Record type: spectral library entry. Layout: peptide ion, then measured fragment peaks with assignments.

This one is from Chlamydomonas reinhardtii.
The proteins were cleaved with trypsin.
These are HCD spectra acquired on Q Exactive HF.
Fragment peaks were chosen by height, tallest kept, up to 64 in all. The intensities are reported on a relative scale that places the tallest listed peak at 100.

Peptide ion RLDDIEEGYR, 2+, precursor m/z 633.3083
94.388 13
97.375 29
97.382 29
102.055 18 imm E
110.071 24
112.087 34 imm R-NH3
115.086 19
116.071 16
120.081 18
129.102 30
134.653 13
136.067 13
136.075 78 imm Y
140.921 12
157.109 14 y1-H2O
158.092 36 y1-NH3
167.842 14
175.119 100 y1
183.149 23
225.171 16
275.209 15
276.166 25
385.219 27 b3
395.204 18 y3
446.329 16
500.246 39 b4
589.322 15
624.800 28 prec-NH3 2+
742.371 16 b6
766.371 28 y6
881.378 17
949.977 17
961.411 16
1251.793 20
Estimated confidence: confident

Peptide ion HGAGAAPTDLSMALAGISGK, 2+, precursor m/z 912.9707
129.102 73 y1-H2O
130.086 30 y1-NH3
136.076 55
143.118 16 GI-CO internal
147.113 49 y1
155.082 12
158.092 17
159.092 23
171.112 14 GI internal
175.119 95
183.150 16
185.129 25 AL internal
186.088 15 GAG internal
186.124 14 y2-H2O
195.088 98 b2
197.128 16
199.108 18 PT internal
201.124 13 LS internal
204.135 47 y2
214.119 13
226.119 19
242.153 12
248.115 35 b3-H2O
251.149 16
266.125 25 b3
272.172 37
284.160 15
291.167 100 y3
298.145 12
313.188 14 ALAG internal
314.136 34 PTD internal
323.145 16 b4
356.194 12
366.189 33 a5
394.185 40 b5
404.249 14 y4
424.196 14
437.225 45 a6
441.212 13
461.273 35 y5
465.221 69 b6
480.730 23 b11-H2O 2+
510.212 16
519.248 13
527.283 12
532.315 17 y6
536.287 12
537.286 18
546.252 22 b12-H2O 2+
555.291 17
668.382 13
672.404 17
698.320 15
719.348 24
778.341 23 b9
874.461 19
960.455 38 b11-H2O
973.529 22
978.459 21 b11
1091.517 12
1108.472 19
1180.552 20 b13
1294.653 13
1360.732 15 y14
Estimated confidence: confident

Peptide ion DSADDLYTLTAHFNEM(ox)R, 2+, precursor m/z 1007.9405
147.112 6
158.092 9 y1-NH3
159.078 8
159.092 18
165.077 8
169.076 6
175.071 9 a2
175.119 42 y1
185.055 16 b2-H2O
187.072 8
195.088 6
203.067 11 b2
231.061 6
244.094 5
246.155 14
251.129 6
256.093 18 b3-H2O
258.156 9 y2-CH4SO
265.118 6
272.170 7
274.104 8 b3
296.150 28
302.099 14 ADD internal
322.156 14 y2
324.145 31
340.140 18
361.219 23
367.162 5
371.119 7 b4-H2O
389.131 11 b4
469.199 8
484.212 6
486.148 7 b5-H2O
504.157 13 b5
533.270 9
565.244 5 y4
648.308 10 y5-CH4SO
717.353 7
785.371 13 y6-CH4SO
795.359 9
796.373 6
814.403 29
849.375 6 y6
856.411 14 y7-CH4SO
857.403 5
878.404 9
879.418 5
925.434 26
943.448 100
957.447 20
989.440 12
990.459 5
1021.457 5 y8
1070.539 11 y9-CH4SO
1171.584 26 y10-CH4SO
1241.517 6
1242.505 5
1334.634 18
1335.658 14
1427.575 5
1428.585 10
1527.640 7
1690.710 13
1876.754 5
Estimated confidence: confident